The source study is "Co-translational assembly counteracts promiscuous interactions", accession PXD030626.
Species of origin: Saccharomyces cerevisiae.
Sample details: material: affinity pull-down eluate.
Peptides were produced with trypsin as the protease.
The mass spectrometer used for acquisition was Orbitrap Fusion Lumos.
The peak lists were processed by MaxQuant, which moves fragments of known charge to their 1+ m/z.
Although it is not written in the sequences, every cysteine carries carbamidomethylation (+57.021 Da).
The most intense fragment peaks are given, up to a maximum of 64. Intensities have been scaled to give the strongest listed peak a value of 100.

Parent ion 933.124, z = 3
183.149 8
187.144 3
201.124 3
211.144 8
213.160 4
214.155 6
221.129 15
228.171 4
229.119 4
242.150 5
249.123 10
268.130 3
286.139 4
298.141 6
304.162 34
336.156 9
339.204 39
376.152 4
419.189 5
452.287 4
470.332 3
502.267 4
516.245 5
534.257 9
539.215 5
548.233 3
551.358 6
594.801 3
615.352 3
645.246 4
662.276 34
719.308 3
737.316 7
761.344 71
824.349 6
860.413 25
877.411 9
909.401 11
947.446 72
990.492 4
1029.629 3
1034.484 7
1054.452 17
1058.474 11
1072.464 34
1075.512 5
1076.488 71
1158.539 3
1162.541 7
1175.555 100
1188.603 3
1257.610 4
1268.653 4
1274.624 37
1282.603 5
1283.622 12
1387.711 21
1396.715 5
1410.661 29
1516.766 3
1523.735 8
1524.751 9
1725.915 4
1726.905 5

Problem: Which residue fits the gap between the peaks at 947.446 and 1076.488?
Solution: A difference of 129.042 is observed; it matches glutamate (E), residue mass 129.043.

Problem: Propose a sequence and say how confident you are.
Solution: TFSPTPDYYPLQLVVESVVNEDER, probability 99%

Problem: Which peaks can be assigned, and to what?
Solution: 1175.555 y10+, 947.446 y8+, 1076.488 y9+, 761.344 y6+, 339.204 int PLQ, 1274.624 y11+, 1072.464 b9+, 662.276 y5+, 304.162 y2+, 1410.661 b12+, 860.413 y7+, 1387.711 y12+, 1054.452 b9-H2O+, 221.129 a2+, 909.401 b8+, 1058.474 y9-H2O+, 249.123 b2+, 1524.751 b13+ M+1, 336.156 b3+, 534.257 b5+, 211.144 int PL, 1523.735 b13+, 183.149 int PL-CO, 737.316 int PTPDYY, 551.358 int PLQLV, 214.155 int LQ-CO, 419.189 y3+, 242.150 int LQ, 1726.905 y15+ M+1, 539.215 int PDYY, 516.245 b5-H2O+, 1282.603 b11+, 1075.512 y18-NH3++, 452.287 int PLQL, 376.152 int PDY, 502.267 int YPLQ, 213.160 int LV, 645.246 y5-NH3+, 286.139 int SPT, 229.119 int VE, 1725.915 y15+, 1158.539 y10-NH3+, 548.233 y4+, 201.124 int VE-CO, 268.130 int SPT-H2O

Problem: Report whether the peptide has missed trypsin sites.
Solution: Count: 0.

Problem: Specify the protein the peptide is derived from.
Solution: 5'-3' exoribonuclease 1 (XRN1, P22147), residues 887 to 910.